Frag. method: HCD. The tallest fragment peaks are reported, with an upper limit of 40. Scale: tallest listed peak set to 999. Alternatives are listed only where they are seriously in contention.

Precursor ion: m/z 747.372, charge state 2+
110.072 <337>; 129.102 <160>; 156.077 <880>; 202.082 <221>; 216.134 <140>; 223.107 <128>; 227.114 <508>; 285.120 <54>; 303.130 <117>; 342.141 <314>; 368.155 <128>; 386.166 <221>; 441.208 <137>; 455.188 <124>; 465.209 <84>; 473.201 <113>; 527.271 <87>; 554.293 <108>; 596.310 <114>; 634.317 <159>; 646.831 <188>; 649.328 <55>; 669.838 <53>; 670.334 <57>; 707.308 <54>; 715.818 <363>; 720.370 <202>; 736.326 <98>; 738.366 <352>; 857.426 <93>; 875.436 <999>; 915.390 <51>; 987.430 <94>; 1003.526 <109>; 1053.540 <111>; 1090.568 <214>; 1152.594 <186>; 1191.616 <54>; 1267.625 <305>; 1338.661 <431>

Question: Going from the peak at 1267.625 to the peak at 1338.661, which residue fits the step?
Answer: Here the gap is 71.036, a match for alanine (A) with its residue mass of 71.037.

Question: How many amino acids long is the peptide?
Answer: 14 residues.

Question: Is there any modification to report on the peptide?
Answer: Negative.

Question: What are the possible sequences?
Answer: SNTTSKPSHLVDAH (prob. 99%)

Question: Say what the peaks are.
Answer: 875.436 (y8) | 156.077 (y1) | 227.114 (y2) | 1338.661 (b13) | 738.366 (p-H2O²⁺) | 110.072 (immonium H) | 342.141 (y3) | 1267.625 (b12) | 202.082 (b2) | 386.166 (b4-H2O) | 1090.568 (y10) | 646.831 (y12²⁺) | 1152.594 (b11) | 634.317 (b12²⁺) | 216.134 (int SK) | 441.208 (y4) | 303.130 (b3) | 596.310 (y11²⁺) | 473.201 (b5-H2O) | 1053.540 (b10) | 1003.526 (y9) | 554.293 (y5) | 857.426 (y8-H2O) | 527.271 (b10²⁺) | 670.334 (b13²⁺+i) | 649.328 (int PSHLVD) | 285.120 (b3-H2O) | 1191.616 (y11) | 669.838 (b13²⁺)
Further peaks fit a co-eluting peptide: SYEQHNGVDGNM[Oxidation]K [z=2] - 465.209 (y4) | 736.326 (y7) | 915.390 (b8) | 987.430 (y9)